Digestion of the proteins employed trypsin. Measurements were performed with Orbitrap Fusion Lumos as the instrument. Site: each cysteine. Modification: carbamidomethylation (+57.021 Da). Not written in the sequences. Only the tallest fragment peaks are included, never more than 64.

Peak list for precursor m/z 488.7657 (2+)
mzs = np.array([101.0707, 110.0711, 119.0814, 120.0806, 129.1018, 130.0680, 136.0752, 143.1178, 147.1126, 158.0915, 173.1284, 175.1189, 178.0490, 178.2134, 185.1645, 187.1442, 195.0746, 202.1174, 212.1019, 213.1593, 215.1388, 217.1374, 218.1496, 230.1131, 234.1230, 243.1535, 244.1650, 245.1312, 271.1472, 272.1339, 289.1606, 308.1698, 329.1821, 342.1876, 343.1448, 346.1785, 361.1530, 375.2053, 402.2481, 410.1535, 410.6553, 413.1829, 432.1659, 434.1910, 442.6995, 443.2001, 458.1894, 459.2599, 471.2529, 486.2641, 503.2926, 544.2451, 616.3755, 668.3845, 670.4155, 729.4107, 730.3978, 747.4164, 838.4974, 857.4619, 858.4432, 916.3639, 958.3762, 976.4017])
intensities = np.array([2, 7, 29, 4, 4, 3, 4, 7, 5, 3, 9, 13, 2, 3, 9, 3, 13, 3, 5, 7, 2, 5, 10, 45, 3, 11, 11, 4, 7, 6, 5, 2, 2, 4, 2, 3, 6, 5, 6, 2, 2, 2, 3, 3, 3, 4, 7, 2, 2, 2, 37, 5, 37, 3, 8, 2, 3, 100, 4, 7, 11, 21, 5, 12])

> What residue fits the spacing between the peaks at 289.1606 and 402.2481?
The interval measures 113.0875 and matches leucine or isoleucine (L/I), residue mass 113.0841.

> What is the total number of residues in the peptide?
It contains 8 residues.

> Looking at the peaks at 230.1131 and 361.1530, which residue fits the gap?
Between the peaks lies a gap of 131.0399, matching methionine (M), for which the residue mass is 131.0405.

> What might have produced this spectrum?
TQMITINR [99%]

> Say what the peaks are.
y1 = 175.1189, y2 = 289.1606, y3 = 402.2481, y4 = 503.2926, y5 = 616.3755, y6 = 747.4164, b2 = 230.1131, b3 = 361.1530, y1-NH3 = 158.0915, y2-NH3 = 272.1339, y4-NH3 = 486.2641, y6-H2O = 729.4107, y7-H2O = 857.4619, y7-NH3 = 858.4432, b2-H2O = 212.1019, b3-H2O = 343.1448, a2 = 202.1174, internal-IT-CO = 187.1442, internal-IT = 215.1388, internal-MI-CO = 217.1374, internal-MI = 245.1312, internal-TIN = 329.1821, internal-MIT = 346.1785, internal-MITI = 459.2599, Q immonium = 101.0707

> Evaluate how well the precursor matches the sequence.
Theoretical m/z = 488.7659, thus error = -0.3 ppm.